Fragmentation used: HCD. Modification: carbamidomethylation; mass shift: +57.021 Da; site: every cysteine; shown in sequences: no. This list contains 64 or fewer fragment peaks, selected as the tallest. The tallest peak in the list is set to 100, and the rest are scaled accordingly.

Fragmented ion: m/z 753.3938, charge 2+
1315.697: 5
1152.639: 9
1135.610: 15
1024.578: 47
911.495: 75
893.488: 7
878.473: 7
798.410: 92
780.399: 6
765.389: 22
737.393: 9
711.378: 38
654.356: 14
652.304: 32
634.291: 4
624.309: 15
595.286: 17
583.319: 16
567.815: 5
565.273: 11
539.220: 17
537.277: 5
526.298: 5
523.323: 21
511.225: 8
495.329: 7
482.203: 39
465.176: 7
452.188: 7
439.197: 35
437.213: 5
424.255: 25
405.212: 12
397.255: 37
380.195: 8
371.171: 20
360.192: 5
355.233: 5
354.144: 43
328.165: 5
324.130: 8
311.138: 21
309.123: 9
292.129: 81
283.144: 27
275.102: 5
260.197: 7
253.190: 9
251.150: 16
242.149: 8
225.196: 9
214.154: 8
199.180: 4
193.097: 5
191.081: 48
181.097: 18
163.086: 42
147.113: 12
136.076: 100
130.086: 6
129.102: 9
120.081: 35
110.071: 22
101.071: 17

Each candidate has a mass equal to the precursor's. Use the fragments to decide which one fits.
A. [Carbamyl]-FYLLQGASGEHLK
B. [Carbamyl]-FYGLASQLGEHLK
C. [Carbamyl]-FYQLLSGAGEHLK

[Carbamyl]-FYQLLSGAGEHLK, candidate C. Matched b and y ions per candidate: 11 for A, 11 for B and 16 for C.

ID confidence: 99%
Peak annotations: 101.071 (Imm-Q), 110.071 (Imm-H), 120.081 (Imm-F), 129.102 (y1-H2O), 130.086 (y1-NH3), 136.076 (Imm-Y), 147.113 (y1), 163.086 (a1), 191.081 (b1), 214.154 (int. QL-CO), 242.149 (int. QL), 251.150 (int. HL), 260.197 (y2), 292.129 (int. YQ), 324.130 (int. GEH), 354.144 (b2), 355.233 (int. QLL), 380.195 (int. EHL), 397.255 (y3), 405.212 (int. YQL), 437.213 (int. GEHL), 465.176 (b3-NH3), 482.203 (b3), 526.298 (y4), 567.815 (y11-H2O^2+), 583.319 (y5), 595.286 (b4), 654.356 (y6), 711.378 (y7), 780.399 (y8-H2O), 798.410 (y8), 893.488 (y9-H2O), 911.495 (y9), 1024.578 (y10), 1135.610 (y11-NH3), 1152.639 (y11), 1315.697 (y12)